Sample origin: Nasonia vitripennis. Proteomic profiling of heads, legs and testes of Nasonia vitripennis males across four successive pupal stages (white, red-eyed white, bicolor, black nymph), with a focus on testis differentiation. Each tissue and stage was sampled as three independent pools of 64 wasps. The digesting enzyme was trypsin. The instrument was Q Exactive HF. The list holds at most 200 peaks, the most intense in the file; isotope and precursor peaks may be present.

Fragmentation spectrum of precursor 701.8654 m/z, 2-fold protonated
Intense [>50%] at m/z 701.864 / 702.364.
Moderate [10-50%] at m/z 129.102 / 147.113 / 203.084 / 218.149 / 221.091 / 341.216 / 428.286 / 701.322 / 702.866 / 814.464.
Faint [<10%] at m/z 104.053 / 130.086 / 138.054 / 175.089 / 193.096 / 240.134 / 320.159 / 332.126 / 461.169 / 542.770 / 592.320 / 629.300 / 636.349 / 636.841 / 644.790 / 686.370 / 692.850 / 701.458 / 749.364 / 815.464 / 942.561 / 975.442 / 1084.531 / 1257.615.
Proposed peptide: MAEEKKEEPLAK - 0.99
Monoisotopic mass: 1401.7174 Da
Precursor mass error: -0.8 ppm
Cleavages seen: 9 of 11
From protein: Uncharacterized protein (A0A7M7IMA8)
Protein's organism: Nasonia vitripennis
Measured neutral mass: 1401.716 Da
Order not fixed by the main ion series: P9-L10
Labelled peaks: y1+ 147.113, y2+ 218.149, y4+ 428.286, y6+ 686.370, y7+ 814.464, y8+ 942.561, y11++ 636.349, b2+ 203.084, b3+ 332.126, b4+ 461.169, b8+ 975.442, y1-H2O+ 129.102, y1-NH3+ 130.086, a2+ 175.089, precursor++ 701.864, immonium M 104.053, precursor++ 13C 702.364, precursor++ 13C2 702.866, y7+ 13C 815.464